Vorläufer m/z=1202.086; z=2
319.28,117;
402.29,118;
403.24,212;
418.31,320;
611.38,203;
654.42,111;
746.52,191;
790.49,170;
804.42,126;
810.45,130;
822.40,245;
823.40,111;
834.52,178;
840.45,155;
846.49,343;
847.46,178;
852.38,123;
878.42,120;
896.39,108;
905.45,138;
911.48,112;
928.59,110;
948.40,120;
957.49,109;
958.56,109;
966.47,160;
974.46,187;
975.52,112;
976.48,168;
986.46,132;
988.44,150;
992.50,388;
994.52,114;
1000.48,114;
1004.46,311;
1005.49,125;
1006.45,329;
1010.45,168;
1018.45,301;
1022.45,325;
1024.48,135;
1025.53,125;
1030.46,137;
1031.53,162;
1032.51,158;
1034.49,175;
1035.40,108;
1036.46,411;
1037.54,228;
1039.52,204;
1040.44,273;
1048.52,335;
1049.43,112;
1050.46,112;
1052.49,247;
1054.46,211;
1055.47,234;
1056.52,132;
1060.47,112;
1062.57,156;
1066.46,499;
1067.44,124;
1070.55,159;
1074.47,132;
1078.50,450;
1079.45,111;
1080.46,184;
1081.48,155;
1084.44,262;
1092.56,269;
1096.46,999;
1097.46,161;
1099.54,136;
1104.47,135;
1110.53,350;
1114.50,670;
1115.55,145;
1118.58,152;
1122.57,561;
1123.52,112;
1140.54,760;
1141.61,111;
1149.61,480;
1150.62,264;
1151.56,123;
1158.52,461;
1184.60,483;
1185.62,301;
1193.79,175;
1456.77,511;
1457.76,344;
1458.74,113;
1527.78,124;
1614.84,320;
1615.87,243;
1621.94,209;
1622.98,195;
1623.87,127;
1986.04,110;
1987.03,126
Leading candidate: GSGQSATSISAPQLSGKPSEDPSSK (0.90)
PTMs: none
Molecular formula: C98H163N29O41
Matched intensity: 15%
Backbone bonds with an ion: 8 of 24
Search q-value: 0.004
Identified fragments: y4 at 418.31; y8 at 846.49; y9 at 974.46; y10 at 1031.53; y11 at 1118.58; y14 at 1456.77; y15 at 1527.78; y16 at 1614.84; b21 at 1986.04; y9-NH3 at 957.49; y8 isotope at 847.46; y9 isotope at 975.52; y14 isotope at 1457.76; y16 isotope at 1615.87

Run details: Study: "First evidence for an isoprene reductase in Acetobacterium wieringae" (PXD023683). An anaerobic enrichment culture dominated by Acetobacterium wieringae (with a minor Comamonas sp.) was grown on H2/bicarbonate with or without isoprene to find proteins involved in isoprene reduction to methylbutene. Label-free comparative metaproteomics of replicate cultures from both conditions was combined with metagenome-assembled genomes. Sample conditions: organism: enrichment culture (Acetobacterium wieringae and Comamonas sp.); material: cells; medium: H2/bicarbonate minimal medium; treatment: no isoprene; time: 10 days. The protease used was trypsin. Run on Orbitrap Fusion Lumos, fragmented with HCD. Fragment masses are of low resolution, good to about 0.5 m/z.